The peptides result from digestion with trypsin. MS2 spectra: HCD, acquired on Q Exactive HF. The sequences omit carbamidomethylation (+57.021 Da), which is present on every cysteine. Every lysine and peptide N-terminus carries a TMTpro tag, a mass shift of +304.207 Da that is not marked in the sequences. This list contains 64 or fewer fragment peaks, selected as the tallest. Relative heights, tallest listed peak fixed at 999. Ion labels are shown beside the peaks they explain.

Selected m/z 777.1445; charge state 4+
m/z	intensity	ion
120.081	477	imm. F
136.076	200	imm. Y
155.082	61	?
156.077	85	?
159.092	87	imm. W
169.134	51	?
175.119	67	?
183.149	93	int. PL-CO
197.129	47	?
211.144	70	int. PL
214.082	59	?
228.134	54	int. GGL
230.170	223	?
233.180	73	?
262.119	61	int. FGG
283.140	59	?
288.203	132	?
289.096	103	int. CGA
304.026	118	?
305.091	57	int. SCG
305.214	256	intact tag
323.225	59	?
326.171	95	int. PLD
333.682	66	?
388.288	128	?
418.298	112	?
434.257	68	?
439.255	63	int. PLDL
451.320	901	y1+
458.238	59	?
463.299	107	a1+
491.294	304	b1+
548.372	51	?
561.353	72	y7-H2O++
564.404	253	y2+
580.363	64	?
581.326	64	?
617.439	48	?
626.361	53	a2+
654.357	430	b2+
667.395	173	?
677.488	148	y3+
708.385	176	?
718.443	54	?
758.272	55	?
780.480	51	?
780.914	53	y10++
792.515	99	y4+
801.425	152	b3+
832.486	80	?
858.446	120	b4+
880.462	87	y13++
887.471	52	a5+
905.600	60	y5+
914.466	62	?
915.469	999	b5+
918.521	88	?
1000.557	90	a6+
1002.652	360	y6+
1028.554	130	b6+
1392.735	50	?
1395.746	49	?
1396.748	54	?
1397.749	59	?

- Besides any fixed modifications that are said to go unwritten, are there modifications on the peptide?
  No.

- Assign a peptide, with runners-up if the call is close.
  WYFGGLASCGAACCTHPLDLLK (99%)

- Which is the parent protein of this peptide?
  Mitochondrial dicarboxylate carrier (Slc25a10, O89035), residues 9 to 30.